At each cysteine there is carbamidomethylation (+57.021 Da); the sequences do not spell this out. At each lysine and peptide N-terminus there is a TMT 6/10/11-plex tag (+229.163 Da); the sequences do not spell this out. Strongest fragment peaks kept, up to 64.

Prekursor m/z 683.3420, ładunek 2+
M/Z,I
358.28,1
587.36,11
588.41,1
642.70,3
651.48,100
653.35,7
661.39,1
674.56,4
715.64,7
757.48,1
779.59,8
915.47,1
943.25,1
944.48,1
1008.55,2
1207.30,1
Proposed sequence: QGGDLGWM[Oxidation]TR (highly likely)
Modified residues: oxidation on M8; Molecular formula: C55[13C]4H93N16[15N]O18S; Calculated monoisotopic mass: 1364.6710 Da; Error: -1.1 ppm; Intensity explained: 19%; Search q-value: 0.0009; Protein match: Peptidyl-prolyl cis-trans isomerase NIMA-interacting 4 (PIN4, Q9Y237); Residues whose order the peaks leave open: G2-D4, L5-G6, W7-R10
Peak labels:
y6 779.59
y9 1008.55
b1 358.28
b4 587.36
b6 757.48
precursor-H2O++ 674.56
b4 13C 588.41

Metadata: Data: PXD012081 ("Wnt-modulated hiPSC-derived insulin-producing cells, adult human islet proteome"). Sample species: Homo sapiens. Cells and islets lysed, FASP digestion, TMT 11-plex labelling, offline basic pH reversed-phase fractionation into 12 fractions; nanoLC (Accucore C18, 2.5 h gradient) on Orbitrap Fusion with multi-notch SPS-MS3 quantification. Experimental condition: run type: fraction series; material: hiPSC-derived pancreatic endocrine cells and adult pancreatic islets (mixed in TMT pool); extract: basic pH reversed-phase peptide fraction. Enzyme used for proteolysis: trypsin. Acquired on Orbitrap Fusion with CID. The fragment scans are low resolution (about ±0.5 m/z).